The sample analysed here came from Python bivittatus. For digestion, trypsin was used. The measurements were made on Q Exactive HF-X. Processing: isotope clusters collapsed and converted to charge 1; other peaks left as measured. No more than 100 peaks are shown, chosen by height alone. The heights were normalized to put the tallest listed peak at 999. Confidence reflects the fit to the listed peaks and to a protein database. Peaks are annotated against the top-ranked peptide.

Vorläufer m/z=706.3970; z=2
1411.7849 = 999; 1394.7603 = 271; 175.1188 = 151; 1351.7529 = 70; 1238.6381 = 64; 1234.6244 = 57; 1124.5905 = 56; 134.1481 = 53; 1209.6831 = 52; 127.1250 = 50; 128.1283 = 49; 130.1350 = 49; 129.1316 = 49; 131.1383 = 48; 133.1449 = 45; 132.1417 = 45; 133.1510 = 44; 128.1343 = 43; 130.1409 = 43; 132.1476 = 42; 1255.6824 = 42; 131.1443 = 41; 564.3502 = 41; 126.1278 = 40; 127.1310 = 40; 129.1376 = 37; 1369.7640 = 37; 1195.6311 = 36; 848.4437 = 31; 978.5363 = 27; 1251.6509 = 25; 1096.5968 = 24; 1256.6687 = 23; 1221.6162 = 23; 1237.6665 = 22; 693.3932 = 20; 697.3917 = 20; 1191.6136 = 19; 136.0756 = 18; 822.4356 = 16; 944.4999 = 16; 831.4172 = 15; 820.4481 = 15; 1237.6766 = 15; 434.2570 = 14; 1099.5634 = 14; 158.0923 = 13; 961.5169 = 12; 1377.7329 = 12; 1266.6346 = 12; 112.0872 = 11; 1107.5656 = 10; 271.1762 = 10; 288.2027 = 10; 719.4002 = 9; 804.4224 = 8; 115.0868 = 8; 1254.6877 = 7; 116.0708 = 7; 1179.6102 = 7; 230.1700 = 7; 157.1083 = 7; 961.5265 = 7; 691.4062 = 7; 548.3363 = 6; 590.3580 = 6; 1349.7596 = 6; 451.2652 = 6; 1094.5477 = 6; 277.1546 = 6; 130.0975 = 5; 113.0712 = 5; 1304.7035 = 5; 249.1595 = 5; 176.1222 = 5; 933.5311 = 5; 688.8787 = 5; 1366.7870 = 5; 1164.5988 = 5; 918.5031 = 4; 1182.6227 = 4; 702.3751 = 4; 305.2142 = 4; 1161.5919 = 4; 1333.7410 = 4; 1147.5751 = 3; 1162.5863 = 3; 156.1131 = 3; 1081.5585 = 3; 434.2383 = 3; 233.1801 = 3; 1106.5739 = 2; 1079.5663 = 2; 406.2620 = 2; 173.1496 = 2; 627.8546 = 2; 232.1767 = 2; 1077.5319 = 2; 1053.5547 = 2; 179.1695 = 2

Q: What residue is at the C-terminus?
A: R, that is, arginine.

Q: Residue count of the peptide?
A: 8 amino acid residues.

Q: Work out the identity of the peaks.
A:
* 175.1188 = y1
* 288.2027 = y2
* 451.2652 = y3
* 564.3502 = y4
* 693.3932 = y5
* 822.4356 = y6
* 978.5363 = y7
* 434.2570 = b1
* 590.3580 = b2
* 719.4002 = b3
* 848.4437 = b4
* 961.5265 = b5
* 1124.5905 = b6
* 1237.6766 = b7
* 157.1083 = y1-H2O
* 158.0923 = y1-NH3
* 271.1762 = y2-NH3
* 434.2383 = y3-NH3
* 804.4224 = y6-H2O
* 961.5169 = y7-NH3
* 702.3751 = b3-NH3
* 831.4172 = b4-NH3
* 944.4999 = b5-NH3
* 1106.5739 = b6-H2O
* 1107.5656 = b6-NH3
* 406.2620 = a1
* 691.4062 = a3
* 820.4481 = a4
* 933.5311 = a5
* 1096.5968 = a6
* 1209.6831 = a7
* 697.3917 = precursor-H2O++
* 1411.7849 = precursor
* 112.0872 = imm R-NH3
* 136.0756 = imm Y
* 305.2142 = cleaved tag
* 126.1278 = reporter
* 127.1250 = reporter
* 127.1310 = reporter
* 128.1283 = reporter
* 128.1343 = reporter
* 129.1316 = reporter
* 129.1376 = reporter
* 130.1350 = reporter
* 130.1409 = reporter
* 131.1383 = reporter
* 131.1443 = reporter
* 132.1417 = reporter
* 132.1476 = reporter
* 133.1449 = reporter
* 133.1510 = reporter
* 134.1481 = reporter
* 176.1222 = y1 13C

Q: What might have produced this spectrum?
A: (tmtpro)-EREELYIR
Reliability: almost certain

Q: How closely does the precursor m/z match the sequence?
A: theoretical_mz=706.3969; error=+0.2 ppm.

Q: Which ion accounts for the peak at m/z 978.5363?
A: m/z 978.5363 represents y7, namely the last 7 residues (REELYIR), charge 1+.

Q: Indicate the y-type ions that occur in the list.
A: y1, y2, y3, y4, y5, y6 and y7.

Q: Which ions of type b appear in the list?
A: b1, b2, b3, b4, b5, b6 and b7.